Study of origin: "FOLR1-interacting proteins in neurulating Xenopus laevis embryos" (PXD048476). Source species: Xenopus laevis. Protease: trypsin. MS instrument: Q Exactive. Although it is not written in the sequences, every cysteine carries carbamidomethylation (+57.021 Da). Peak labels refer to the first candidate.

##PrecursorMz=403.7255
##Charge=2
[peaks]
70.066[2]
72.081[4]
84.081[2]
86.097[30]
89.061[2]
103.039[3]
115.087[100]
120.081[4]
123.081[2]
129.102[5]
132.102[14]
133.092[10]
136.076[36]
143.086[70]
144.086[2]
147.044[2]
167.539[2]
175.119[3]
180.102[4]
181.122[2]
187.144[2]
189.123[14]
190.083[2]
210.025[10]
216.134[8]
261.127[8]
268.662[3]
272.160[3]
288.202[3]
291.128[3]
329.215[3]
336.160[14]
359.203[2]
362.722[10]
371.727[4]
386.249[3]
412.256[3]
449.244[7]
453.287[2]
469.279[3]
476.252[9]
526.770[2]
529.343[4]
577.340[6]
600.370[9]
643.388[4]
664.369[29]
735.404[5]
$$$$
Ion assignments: 132.10 -> y1 +L | 189.12 -> y2 +G | 336.16 -> y3 +M(ox) | 449.24 -> y4 +L | 577.34 -> y5 +K | 664.37 -> y6 +S | 735.40 -> y7 +A | 272.16 -> y3-CH4SO | 600.37 -> y6-CH4SO | 359.20 -> y7-H2O²⁺ | 453.29 -> b5-H2O | 115.09 -> a2 | 371.73 -> precursor-CH4SO²⁺ | 216.13 -> SK internal | 261.13 -> LM(ox) internal | 476.25 -> SKLM(ox) internal | 84.08 -> Imm-K-NH3 | 86.10 -> Imm-L/I
Peptide: AASKLM(ox)GL (prob. 0.50); else AASKIM(ox)GL (prob. 0.50)
Measured neutral mass: 805.436 Da